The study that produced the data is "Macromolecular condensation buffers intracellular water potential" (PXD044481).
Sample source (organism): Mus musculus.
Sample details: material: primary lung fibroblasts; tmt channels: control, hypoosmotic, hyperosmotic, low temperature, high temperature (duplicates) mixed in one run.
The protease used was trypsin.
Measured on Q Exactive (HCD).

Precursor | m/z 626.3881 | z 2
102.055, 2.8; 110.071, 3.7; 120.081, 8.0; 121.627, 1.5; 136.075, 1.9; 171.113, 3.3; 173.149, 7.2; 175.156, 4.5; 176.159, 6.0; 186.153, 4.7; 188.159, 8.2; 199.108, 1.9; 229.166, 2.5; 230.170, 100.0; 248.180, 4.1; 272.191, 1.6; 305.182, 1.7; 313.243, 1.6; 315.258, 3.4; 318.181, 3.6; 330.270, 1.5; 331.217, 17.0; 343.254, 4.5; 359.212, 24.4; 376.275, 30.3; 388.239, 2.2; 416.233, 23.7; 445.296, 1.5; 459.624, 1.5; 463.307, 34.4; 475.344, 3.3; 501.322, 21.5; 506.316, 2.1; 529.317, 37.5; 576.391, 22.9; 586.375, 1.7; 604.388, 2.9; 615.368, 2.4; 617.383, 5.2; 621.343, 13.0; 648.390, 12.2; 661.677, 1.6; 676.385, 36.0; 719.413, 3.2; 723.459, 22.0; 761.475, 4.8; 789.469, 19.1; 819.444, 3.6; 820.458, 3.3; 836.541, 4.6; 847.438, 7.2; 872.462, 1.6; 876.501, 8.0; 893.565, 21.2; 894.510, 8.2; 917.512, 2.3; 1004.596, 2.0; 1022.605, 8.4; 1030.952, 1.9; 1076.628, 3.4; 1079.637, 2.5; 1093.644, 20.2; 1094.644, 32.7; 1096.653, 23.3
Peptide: [TMT6plex]-EGLFLSK[TMT6plex], tentative / [TMT6plex]-EGIFISK[TMT6plex], tentative
These differ only by I and L, which have the same mass.
Marked peaks (top candidate): 230.170: intact tag | 529.317: b3 | 676.385: b4 | 463.307: y2 | 376.275: y1 | 359.212: b1 | 416.233: b2 | 576.391: y3 | 723.459: y4 | 501.322: a3 | 893.565: y6 | 789.469: b5 | 331.217: a1 | 648.390: a4 | 120.081: immonium F | 876.501: b6 | 617.383: precursor-H2O^2 | 761.475: a5 | 836.541: y5 | 318.181: internal-GLF | 171.113: internal-GL | 102.055: immonium E | 388.239: a2 | 445.296: y2-H2O